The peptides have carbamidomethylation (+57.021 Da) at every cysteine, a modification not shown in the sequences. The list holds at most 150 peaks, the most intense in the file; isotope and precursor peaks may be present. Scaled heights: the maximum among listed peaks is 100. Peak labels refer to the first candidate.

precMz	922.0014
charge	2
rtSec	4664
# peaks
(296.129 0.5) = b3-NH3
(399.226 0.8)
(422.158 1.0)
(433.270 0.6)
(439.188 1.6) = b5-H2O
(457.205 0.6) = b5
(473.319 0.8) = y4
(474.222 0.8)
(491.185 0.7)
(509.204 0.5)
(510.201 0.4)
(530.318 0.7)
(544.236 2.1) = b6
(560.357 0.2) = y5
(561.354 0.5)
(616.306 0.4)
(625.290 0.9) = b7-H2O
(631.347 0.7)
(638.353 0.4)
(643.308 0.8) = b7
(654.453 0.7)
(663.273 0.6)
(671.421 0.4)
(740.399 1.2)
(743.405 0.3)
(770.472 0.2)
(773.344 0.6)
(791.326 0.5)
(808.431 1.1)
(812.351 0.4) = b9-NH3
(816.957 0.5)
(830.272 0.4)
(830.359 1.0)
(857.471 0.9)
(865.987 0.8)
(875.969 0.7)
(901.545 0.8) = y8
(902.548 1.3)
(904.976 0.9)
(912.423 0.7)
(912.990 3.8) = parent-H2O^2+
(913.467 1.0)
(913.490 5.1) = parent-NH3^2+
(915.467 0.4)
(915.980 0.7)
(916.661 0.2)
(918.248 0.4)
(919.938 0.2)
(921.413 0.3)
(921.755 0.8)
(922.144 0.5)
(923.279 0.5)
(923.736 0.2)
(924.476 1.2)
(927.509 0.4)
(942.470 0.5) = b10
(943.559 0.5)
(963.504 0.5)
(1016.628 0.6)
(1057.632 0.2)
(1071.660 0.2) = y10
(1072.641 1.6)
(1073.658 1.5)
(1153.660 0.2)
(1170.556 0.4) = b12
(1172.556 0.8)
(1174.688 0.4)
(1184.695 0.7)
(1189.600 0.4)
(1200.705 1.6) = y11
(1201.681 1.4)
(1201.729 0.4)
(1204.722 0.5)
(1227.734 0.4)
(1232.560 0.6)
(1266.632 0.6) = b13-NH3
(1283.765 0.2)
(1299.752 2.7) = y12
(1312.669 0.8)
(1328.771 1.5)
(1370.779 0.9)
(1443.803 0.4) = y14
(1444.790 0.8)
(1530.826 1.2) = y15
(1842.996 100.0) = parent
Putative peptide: NPTSGSVEGILDLSGLRK (0.60); else anything else (0.40)
Neutral mass: 1841.988 Da

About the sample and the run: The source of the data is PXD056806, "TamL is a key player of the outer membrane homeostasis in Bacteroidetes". Species sampled: Flavobacterium johnsoniae. Digest: trypsin. Spectra were acquired on timsTOF Pro.